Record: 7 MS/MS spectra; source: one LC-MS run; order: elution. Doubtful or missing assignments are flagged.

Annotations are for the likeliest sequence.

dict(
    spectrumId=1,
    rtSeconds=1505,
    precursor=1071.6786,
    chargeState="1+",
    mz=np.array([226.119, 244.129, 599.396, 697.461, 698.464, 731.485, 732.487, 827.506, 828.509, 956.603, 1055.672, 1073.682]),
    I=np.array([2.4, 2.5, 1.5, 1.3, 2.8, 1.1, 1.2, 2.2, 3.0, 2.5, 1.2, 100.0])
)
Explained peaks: 697.461 (b6); 827.506 (y7-H2O)
Proposed peptide: ILDKKVEKV
Est. probability: 0.60

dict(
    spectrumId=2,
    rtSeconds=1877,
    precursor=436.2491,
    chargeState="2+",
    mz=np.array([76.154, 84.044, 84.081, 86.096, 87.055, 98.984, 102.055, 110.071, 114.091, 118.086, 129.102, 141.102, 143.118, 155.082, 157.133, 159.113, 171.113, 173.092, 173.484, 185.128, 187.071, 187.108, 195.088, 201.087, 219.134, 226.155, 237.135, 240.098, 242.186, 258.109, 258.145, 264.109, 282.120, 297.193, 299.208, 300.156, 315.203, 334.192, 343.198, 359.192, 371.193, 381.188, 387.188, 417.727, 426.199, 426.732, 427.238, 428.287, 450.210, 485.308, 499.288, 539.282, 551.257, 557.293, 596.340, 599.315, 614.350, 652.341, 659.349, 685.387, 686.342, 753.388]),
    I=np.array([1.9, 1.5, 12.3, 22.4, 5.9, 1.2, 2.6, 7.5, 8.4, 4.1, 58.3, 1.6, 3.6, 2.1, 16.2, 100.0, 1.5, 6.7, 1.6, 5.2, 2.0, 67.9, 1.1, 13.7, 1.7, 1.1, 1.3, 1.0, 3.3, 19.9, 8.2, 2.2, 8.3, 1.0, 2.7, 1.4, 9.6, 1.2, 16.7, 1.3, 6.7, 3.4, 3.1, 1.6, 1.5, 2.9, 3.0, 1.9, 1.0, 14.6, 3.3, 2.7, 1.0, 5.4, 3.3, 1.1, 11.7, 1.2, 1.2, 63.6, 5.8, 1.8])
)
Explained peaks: 84.044 (immonium E-H2O); 84.081 (immonium K-NH3); 86.096 (immonium L/I); 102.055 (immonium E); 143.118 (int. VA-CO); 159.113 (a2); 171.113 (int. VA); 173.092 (int. AE-CO); 187.071 (int. EG); 187.108 (b2); 201.087 (int. AE); 226.155 (int. KP); 240.098 (int. AEG-H2O); 242.186 (int. LK); 258.109 (int. AEG); 258.145 (b3); 297.193 (y3-H2O); 299.208 (int. GLK); 300.156 (int. VAE); 315.203 (y3); 334.192 (b7-H2O²⁺); 343.198 (b7²⁺); 359.192 (a4); 371.193 (int. AEGL); 387.188 (b4); 426.199 (b5-H2O); 427.238 (precursor-H2O²⁺); 428.287 (y4); 485.308 (y5); 539.282 (b6-H2O); 557.293 (b6); 596.340 (y6-H2O); 614.350 (y6); 685.387 (b7)
Proposed peptide: SVAEGLKPA
Est. probability: 0.99
Modifications: none
Protein match: B-cell lymphoma 6 protein (BCL6, P41182)
Likely also present: ALSGHVSTV (2+, m/z 435.74): 118.086 (y1); 185.128 (b2); 219.134 (y2); 599.315 (y6); 652.341 (b7); 686.342 (y7); 753.388 (b8)

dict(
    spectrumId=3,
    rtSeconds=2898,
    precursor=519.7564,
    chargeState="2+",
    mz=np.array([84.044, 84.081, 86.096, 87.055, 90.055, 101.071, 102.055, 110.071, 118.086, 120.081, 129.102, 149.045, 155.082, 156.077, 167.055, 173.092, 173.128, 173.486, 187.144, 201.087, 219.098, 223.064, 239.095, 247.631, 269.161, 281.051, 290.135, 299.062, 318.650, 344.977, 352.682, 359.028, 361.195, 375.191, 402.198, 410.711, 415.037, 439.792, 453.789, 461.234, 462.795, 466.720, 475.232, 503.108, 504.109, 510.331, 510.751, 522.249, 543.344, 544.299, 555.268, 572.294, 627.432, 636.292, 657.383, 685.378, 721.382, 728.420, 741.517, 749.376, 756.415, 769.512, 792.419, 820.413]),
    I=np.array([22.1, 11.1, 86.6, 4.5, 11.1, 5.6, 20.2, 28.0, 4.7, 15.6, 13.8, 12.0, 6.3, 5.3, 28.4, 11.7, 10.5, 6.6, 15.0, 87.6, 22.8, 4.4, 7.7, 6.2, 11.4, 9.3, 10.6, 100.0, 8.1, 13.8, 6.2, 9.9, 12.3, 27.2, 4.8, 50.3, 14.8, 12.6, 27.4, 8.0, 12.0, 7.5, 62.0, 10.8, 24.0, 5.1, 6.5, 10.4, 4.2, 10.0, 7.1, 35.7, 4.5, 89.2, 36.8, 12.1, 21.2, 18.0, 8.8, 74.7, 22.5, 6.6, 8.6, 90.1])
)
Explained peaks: 84.044 (immonium E-H2O); 86.096 (immonium L/I); 87.055 (immonium N); 90.055 (y1); 102.055 (immonium E); 120.081 (immonium F); 201.087 (y2-H2O); 219.098 (y2); 290.135 (y3); 318.650 (b5²⁺); 375.191 (b6²⁺); 402.198 (b7-NH3²⁺); 410.711 (b7²⁺); 466.720 (b8-NH3²⁺); 475.232 (b8²⁺); 510.751 (precursor-H2O²⁺); 522.249 (b4); 572.294 (b5-CH4SO); 636.292 (b5); 685.378 (b6-CH4SO); 721.382 (a6); 749.376 (b6); 756.415 (b7-CH4SO); 792.419 (a7); 820.413 (b7)
Proposed peptide: RM[Oxidation]AFNIAEA
Est. probability: 0.98
Modifications: oxidation on M2
Protein match: E3 ubiquitin-protein ligase TRIM13 (TRIM13, O60858)

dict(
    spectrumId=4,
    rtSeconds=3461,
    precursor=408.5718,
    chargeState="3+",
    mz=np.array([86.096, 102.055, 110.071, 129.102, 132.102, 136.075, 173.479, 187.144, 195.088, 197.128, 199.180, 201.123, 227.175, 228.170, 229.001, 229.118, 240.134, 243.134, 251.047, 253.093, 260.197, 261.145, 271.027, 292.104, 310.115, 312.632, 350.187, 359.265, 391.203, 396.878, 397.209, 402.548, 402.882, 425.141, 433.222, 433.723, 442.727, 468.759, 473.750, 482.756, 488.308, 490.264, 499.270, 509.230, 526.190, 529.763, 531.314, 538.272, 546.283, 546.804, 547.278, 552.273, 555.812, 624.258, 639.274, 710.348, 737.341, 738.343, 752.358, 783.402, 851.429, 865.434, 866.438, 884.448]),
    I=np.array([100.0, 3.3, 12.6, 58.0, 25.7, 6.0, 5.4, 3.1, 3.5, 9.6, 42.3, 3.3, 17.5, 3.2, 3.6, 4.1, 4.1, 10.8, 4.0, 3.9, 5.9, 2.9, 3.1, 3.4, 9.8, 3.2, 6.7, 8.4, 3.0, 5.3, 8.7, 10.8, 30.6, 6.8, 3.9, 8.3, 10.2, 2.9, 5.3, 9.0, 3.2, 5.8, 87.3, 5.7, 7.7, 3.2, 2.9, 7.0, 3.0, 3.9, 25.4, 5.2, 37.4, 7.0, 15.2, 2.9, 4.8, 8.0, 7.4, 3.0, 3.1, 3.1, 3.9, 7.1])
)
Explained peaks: 86.096 (immonium L/I); 110.071 (immonium H); 132.102 (y1); 195.088 (int. HG); 199.180 (a2); 227.175 (b2); 228.170 (int. VK); 253.093 (int. DH); 260.197 (y2); 310.115 (int. DHG); 359.265 (y3); 425.141 (int. DHGD); 433.222 (b8²⁺); 433.723 (y8-H2O²⁺); 442.727 (y8²⁺); 473.750 (b9-H2O²⁺); 482.756 (b9²⁺); 490.264 (y9-H2O²⁺); 499.270 (y9²⁺); 531.314 (y5); 546.804 (b10²⁺); 555.812 (y10²⁺); 783.402 (y7); 865.434 (b8); 866.438 (y8-H2O); 884.448 (y8)
Proposed peptide: ILLTDHGDVKL
Est. probability: 0.99
Modifications: none
Protein match: Mitogen-activated protein kinase kinase kinase kinase 5 (MAP4K5, Q9Y4K4)

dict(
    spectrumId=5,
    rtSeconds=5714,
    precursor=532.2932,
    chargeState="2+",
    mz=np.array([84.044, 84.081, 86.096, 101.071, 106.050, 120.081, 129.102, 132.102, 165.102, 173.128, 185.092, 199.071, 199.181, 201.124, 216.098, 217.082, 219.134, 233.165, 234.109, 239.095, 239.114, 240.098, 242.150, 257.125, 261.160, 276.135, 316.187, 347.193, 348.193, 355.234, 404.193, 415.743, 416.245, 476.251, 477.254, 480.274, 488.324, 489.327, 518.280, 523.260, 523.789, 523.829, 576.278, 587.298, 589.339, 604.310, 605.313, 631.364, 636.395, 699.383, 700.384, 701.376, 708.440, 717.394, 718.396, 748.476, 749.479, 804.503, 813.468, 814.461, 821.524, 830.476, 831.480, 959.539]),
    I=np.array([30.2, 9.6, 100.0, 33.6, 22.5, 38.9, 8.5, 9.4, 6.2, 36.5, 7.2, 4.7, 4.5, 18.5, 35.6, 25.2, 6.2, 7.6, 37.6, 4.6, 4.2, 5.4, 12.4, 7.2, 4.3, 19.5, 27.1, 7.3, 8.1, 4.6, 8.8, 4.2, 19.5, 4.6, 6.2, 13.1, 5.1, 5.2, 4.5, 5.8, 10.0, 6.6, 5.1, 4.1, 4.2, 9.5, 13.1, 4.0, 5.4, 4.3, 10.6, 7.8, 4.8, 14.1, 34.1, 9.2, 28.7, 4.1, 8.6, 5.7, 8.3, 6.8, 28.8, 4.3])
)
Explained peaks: 84.044 (immonium Q-NH3); 86.096 (immonium L/I); 101.071 (immonium Q); 106.050 (y1); 120.081 (immonium F); 173.128 (a2); 201.124 (b2); 216.098 (y2-H2O); 217.082 (y2-NH3); 233.165 (int. LF-CO); 234.109 (y2); 242.150 (int. QL); 257.125 (int. QQ); 261.160 (int. LF); 276.135 (int. FQ); 347.193 (y3); 348.193 (b3); 355.234 (int. QLI); 404.193 (int. FQQ); 476.251 (b4); 604.310 (b5); 699.383 (b6-H2O); 717.394 (b6); 830.476 (b7)
Proposed peptide: SLFQQLIQS
Est. probability: 0.90
Next best: SLFQQLLQS - 0.05
Modifications: none

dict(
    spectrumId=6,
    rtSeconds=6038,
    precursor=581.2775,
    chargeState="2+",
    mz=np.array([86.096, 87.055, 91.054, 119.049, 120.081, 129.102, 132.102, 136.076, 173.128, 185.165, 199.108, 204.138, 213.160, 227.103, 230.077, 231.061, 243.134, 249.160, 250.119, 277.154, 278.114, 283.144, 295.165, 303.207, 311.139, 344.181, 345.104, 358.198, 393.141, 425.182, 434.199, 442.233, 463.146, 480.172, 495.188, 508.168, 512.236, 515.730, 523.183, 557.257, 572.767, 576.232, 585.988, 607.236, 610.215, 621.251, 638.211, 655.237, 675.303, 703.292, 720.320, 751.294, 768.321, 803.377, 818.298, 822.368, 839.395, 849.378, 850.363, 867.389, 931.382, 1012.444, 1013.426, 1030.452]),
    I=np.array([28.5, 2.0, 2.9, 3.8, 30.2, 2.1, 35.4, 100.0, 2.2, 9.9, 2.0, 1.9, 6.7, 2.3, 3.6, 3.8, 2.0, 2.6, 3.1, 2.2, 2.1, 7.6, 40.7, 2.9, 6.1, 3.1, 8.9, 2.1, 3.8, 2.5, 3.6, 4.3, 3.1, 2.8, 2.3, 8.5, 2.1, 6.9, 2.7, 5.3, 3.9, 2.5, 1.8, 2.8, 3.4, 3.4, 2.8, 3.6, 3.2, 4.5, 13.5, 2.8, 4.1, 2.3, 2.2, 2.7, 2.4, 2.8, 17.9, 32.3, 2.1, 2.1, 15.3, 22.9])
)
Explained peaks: 86.096 (immonium L/I); 87.055 (immonium N); 120.081 (immonium F); 132.102 (y1); 136.076 (immonium Y); 185.165 (a2); 213.160 (b2); 230.077 (int. DN); 231.061 (int. DD); 250.119 (int. NY-CO); 277.154 (y2-H2O); 278.114 (int. NY); 283.144 (int. YF-CO); 295.165 (y2); 311.139 (int. YF); 345.104 (int. DDN); 393.141 (int. DNY); 425.182 (int. NYF); 442.233 (y3); 508.168 (int. DDNY); 557.257 (b5); 572.767 (precursor-NH3²⁺); 703.292 (b6-NH3); 720.320 (b6); 839.395 (a7); 849.378 (b7-H2O); 850.363 (b7-NH3); 867.389 (b7); 931.382 (y7-H2O); 1012.444 (b8-H2O); 1013.426 (b8-NH3); 1030.452 (b8)
Proposed peptide: LVDDNYFYL
Est. probability: 0.99
Modifications: none
Protein match: Pre-mRNA-processing-splicing factor 8 (PRPF8, Q6P2Q9)

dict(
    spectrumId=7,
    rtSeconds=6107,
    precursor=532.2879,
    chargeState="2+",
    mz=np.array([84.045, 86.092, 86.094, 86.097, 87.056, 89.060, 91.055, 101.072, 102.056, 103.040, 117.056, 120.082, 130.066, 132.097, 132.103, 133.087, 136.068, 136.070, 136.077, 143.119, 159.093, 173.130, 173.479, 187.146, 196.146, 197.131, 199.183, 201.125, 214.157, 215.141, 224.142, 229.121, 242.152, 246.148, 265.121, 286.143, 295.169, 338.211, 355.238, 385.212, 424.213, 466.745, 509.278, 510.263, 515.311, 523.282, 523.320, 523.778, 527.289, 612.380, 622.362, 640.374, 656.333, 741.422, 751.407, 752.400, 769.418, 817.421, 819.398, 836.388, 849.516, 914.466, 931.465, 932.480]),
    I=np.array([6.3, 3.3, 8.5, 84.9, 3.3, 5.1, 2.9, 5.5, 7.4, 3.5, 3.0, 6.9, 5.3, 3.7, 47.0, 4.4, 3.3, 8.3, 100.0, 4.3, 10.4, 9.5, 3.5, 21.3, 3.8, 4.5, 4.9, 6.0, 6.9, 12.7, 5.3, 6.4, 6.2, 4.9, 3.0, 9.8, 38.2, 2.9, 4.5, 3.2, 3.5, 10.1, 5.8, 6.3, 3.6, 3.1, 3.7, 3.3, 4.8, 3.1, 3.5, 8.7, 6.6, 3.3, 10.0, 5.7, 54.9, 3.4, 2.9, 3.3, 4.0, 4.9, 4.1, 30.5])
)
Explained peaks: 84.045 (immonium E-H2O); 86.097 (immonium L/I); 101.072 (a1); 102.056 (immonium E); 132.103 (y1); 136.077 (immonium Y); 201.125 (int. ID-CO); 214.157 (a2); 224.142 (b2-H2O); 229.121 (int. ID); 242.152 (b2); 286.143 (int. IDG); 295.169 (y2); 338.211 (b3-NH3); 355.238 (b3); 424.213 (y3); 509.278 (b5-H2O); 510.263 (b5-NH3); 523.282 (precursor-H2O²⁺); 523.778 (precursor-NH3²⁺); 527.289 (b5); 612.380 (a6); 622.362 (b6-H2O); 640.374 (b6); 741.422 (a7); 751.407 (b7-H2O); 769.418 (b7); 914.466 (b8-H2O); 932.480 (b8)
Proposed peptide: QLIDGLEYL
Est. probability: 0.99
Modifications: none
Protein match: Serine/threonine-protein kinase STK11 (STK11, Q15831)

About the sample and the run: Species sampled: Homo sapiens. The sample: run type: fraction series; strain: SK-N-MC expressing HLA-A*02:01; material: cells; health: Ewing sarcoma; treatment: interferon gamma; dose: 100 IU/mL; time: 24 h; extract: HLA class I peptides (bb7.2 immunoprecipitation); fraction: 1. Keep in mind that nobody digested this sample with a protease before measuring it. Spectra were recorded on Orbitrap Fusion using HCD fragmentation.